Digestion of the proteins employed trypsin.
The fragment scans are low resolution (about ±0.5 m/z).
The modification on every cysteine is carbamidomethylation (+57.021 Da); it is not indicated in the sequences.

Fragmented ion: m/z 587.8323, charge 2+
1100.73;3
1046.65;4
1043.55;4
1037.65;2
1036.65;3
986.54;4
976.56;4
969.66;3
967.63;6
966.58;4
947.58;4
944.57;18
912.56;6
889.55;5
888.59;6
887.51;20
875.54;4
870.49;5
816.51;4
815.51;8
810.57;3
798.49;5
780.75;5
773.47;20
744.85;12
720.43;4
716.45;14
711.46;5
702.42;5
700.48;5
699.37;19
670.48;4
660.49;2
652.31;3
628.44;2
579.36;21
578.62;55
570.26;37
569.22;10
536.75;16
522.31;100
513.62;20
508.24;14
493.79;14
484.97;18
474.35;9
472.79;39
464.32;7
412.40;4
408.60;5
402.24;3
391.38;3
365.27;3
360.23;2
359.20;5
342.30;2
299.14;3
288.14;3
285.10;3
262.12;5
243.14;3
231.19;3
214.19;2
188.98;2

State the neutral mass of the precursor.
The m/z less the proton mass (1.00728), all multiplied by 2, is 1173.650 Da.

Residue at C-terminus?
Leucine or isoleucine (L/I).

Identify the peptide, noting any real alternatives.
{"INHVTHIEVI": "99%"}

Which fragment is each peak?
231.19: y2 | 342.30: y3-H2O | 365.27: b3 | 464.32: b4 | 472.79: b8 2+ | 474.35: y8 2+ | 522.31: b9 2+ or y9-H2O 2+ | 578.62: precursor-H2O 2+ | 702.42: b6 | 711.46: y6 | 798.49: b7-NH3 | 810.57: y7 | 815.51: b7 | 816.51: b7 13C | 944.57: b8 | 947.58: y8

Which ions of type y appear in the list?
y2, y6, y7 and y8.

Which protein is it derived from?
Uncharacterized protein (NWMN_0976, A0A0H3KFQ9), residues 151 to 160.

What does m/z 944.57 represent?
m/z 944.57 represents b8, namely the first 8 residues (INHVTHIE), charge 1+.

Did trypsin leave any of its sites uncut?
No missed sites.